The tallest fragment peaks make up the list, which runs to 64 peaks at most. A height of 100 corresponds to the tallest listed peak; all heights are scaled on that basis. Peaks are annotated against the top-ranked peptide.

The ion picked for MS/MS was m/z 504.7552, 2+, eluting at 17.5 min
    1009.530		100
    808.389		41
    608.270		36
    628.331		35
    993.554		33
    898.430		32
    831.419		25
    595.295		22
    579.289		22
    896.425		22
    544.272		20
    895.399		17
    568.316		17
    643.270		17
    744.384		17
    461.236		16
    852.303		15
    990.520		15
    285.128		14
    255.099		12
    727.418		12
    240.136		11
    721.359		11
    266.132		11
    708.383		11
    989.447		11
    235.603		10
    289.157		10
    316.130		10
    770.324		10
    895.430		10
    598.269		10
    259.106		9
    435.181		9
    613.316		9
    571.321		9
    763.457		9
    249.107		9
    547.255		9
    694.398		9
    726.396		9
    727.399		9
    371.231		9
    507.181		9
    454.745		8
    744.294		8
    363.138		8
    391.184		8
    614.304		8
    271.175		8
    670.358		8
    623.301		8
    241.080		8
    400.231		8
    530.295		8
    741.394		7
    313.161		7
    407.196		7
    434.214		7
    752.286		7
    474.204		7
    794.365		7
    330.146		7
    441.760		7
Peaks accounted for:
* 271.175 = y3-H2O
* 461.236 = y5
* 544.272 = y6-CH4SO
* 608.270 = y6
* 721.359 = y7
* 808.389 = y8
* 831.419 = y9-CH4SO
* 895.430 = y9
Best candidate: LSSIM(ox)GDAAK (confidence 0.90)
Mods: oxidation on M5
Precursor error: +0.1 ppm
Cleavages seen: 5 of 9
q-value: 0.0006
Protein: Sec-independent protein translocase protein TatA (tatA, B8GX57)
Protein positions: 26-35
Protein's organism: Caulobacter vibrioides
Observed mass: 1007.496 Da
Order taken from the database: G6-K10

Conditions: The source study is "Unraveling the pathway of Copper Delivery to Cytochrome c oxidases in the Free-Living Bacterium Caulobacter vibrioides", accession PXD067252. The sample comes from Caulobacter vibrioides NA1000. Sample conditions: strain: NA1000; material: whole cells. The proteins had been digested by trypsin. The peptides were measured on timsTOF Pro.